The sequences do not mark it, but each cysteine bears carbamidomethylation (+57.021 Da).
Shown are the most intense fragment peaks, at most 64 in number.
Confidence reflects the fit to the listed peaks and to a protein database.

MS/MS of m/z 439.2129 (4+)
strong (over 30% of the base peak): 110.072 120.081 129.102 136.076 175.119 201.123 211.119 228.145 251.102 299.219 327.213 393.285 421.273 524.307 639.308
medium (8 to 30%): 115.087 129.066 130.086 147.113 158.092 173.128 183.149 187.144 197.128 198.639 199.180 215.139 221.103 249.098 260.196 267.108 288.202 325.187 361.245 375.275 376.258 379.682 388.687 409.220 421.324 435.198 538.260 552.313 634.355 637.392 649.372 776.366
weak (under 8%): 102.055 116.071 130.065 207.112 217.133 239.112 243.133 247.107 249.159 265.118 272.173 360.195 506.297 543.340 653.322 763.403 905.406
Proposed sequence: ARVPFDYEHTESFR (very high, 99%)
Monoisotopic mass: 1752.8220 Da; Precursor error: +0.3 ppm; Explained intensity: 50%; Bonds covered: 8 of 13; Organism: Homo sapiens; Precursor neutral mass: 1752.822 Da; Order not fixed by the main ion series: A1-R2, P4-Y7, S12-F13
Peak identities: 102.055 E immonium, 110.072 H immonium, 120.081 F immonium, 136.076 Y immonium, 158.092 y1-NH3, 175.119 y1, 197.128 internal VP, 211.119 b2-NH3, 221.103 internal HT-H2O, 228.145 b2, 239.112 internal HT, 249.098 internal EH-H2O, 267.108 internal EH, 299.219 a3, 327.213 b3, 379.682 y6-H2O(2+), 388.687 y6(2+), 409.220 y3, 538.260 y4, 639.308 y5, 776.366 y6, 905.406 y7

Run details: organism=Homo sapiens. Recorded for this sample: strain: HUVEC (primary human umbilical vein endothelial cells); material: endothelial cells; treatment: interleukin 1-beta; extract: cytoplasmic fraction; method: Q Exactive, data-dependent acquisition, label-free. Protease for the digest: trypsin. The fragments were produced by HCD.